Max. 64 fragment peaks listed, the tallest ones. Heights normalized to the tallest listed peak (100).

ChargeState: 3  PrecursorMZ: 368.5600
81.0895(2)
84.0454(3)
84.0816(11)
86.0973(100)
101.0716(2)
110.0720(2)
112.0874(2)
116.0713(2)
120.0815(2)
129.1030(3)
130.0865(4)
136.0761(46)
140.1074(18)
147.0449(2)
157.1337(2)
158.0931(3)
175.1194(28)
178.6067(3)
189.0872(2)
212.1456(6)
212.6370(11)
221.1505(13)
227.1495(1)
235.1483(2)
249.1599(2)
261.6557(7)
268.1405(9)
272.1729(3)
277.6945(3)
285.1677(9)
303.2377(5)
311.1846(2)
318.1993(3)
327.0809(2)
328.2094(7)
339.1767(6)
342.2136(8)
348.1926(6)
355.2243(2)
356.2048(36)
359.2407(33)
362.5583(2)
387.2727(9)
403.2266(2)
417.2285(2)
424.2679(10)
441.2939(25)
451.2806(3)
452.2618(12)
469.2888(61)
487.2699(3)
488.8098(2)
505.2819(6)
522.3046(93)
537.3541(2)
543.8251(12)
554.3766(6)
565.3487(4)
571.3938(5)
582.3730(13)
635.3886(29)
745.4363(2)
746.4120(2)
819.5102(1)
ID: QRAILYK(+56.03)R [fairly high]
Theoretical neutral mass: 1102.6611 Da; Intensity explained: 79%; Species: Homo sapiens; Measured neutral mass: 1102.658 Da; Stretches of unproven order: Q1-R2
Peak annotations: 175.12 = y1; 359.24 = y2; 522.30 = y3; 261.66 = y3^2; 635.39 = y4; 318.20 = y4^2; 819.51 = y6; 285.17 = b2; 356.20 = b3; 178.61 = b3^2; 469.29 = b4; 235.15 = b4^2; 582.37 = b5; 745.44 = b6; 158.09 = y1-17; 342.21 = y2-17; 505.28 = y3-17; 268.14 = b2-17; 339.18 = b3-17; 451.28 = b4-18; 452.26 = b4-17; 565.35 = b5-17; 101.07 = a1; 328.21 = a3; 441.29 = a4; 554.38 = a5; 362.56 = p-18^3; 348.19 = internal YK(+56.03); 84.05 = immonium Q-17; 86.10 = immonium L/I; 112.09 = immonium R-17; 136.08 = immonium Y

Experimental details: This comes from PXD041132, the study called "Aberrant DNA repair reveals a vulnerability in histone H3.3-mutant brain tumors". Organism: Homo sapiens. Experimental condition: strain: U2OS; material: cells (histone gel bands from total extract). The peptides come from proteins digested with trypsin. Spectra from Q Exactive HF, fragmentation method HCD.